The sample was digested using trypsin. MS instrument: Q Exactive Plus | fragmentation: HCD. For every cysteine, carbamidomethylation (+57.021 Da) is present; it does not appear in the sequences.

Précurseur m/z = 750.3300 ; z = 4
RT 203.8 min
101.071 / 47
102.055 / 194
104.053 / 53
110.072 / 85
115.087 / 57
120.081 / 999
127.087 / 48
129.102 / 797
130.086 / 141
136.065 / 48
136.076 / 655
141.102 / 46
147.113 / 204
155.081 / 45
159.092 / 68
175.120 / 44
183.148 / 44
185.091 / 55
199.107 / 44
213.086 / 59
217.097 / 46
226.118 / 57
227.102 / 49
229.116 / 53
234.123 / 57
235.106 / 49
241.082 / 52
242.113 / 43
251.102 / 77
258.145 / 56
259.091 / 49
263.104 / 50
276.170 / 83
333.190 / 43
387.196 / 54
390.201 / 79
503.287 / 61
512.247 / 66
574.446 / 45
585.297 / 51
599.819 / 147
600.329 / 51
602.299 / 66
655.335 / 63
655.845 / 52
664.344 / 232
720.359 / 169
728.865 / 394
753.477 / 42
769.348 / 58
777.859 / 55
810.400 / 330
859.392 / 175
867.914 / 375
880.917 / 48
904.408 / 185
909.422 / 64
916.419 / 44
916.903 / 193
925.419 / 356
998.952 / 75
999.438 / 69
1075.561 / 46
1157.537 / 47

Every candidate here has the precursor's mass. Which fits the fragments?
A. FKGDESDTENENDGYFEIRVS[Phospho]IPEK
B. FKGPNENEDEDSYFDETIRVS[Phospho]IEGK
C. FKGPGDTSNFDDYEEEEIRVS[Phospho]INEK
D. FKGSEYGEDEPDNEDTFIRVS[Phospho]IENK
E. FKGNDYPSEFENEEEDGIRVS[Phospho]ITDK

C
Tally of matched b and y ions: 3 for A, 4 for B, 11 for C, 6 for D and 4 for E.

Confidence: very strong, 99%
Interpreted peaks:
| m/z | ion |
|---|---|
| 147.113 | y1 |
| 390.201 | y3 |
| 503.287 | y4 |
| 769.348 | y6 |
| 777.859 | y12^2 |
| 859.392 | y13^2 |
| 916.903 | y14^2 |
| 276.170 | b2 |
| 333.190 | b3 |
| 602.299 | b6 |
| 904.408 | b9 |
| 129.102 | y1-H2O |
| 130.086 | y1-NH3 |
| 258.145 | y2-H2O |
| 599.819 | y10-H3PO4^2 |
| 664.344 | y11-H3PO4^2 |
| 728.865 | y12-H3PO4^2 |
| 810.400 | y13-H3PO4^2 |
| 867.914 | y14-H3PO4^2 |
| 925.419 | y15-H3PO4^2 |
| 998.952 | y16-H3PO4^2 |
| 127.087 | int GP-CO |
| 155.081 | int GP |
| 235.106 | int FD-CO |
| 241.082 | int EE-H2O |
| 259.091 | int EE |
| 263.104 | int FD |
| 102.055 | E immonium |
| 120.081 | F immonium |
| 136.076 | Y immonium |